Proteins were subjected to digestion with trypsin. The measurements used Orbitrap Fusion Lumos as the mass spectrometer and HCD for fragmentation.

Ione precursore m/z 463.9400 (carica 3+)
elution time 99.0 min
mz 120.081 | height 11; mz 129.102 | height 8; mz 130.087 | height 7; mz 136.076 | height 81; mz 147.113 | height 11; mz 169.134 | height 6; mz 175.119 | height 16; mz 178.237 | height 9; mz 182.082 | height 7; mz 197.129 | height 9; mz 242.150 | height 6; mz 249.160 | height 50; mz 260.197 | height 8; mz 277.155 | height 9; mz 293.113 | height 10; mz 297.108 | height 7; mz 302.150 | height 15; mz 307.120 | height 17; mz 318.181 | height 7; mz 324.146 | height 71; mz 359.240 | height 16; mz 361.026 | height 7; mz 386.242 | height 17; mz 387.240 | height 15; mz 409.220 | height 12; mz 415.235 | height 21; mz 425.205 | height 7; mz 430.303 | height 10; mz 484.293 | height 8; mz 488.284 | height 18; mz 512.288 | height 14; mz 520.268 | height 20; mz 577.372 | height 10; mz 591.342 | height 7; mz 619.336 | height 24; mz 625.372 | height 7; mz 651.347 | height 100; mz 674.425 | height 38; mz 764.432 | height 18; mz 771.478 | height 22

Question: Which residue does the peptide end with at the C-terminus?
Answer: It is lysine (K).

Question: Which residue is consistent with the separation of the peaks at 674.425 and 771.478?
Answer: The gap equals 97.053 and corresponds to proline (P), which has a residue mass of 97.053.

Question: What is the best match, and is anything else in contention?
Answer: WHPVVPPFGLIK (prob. 0.99)

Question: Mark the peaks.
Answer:
120.081,Imm-F
129.102,y1-H2O+
130.087,y1-NH3+
147.113,y1+
260.197,y2+
302.150,internal-PFG
318.181,internal-FGL
324.146,b2+
386.242,y7++
415.235,internal-PFGL
430.303,y4+
512.288,internal-PPFGL
520.268,b4+
577.372,y5+
591.342,a5+
619.336,b5+
625.372,internal-PPFGLI
674.425,y6+
771.478,y7+

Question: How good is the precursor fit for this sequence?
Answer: Taking 463.9396 as the calculated m/z, the error equals +0.9 ppm.

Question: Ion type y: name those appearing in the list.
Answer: y1, y2, y4, y5, y6 and y7.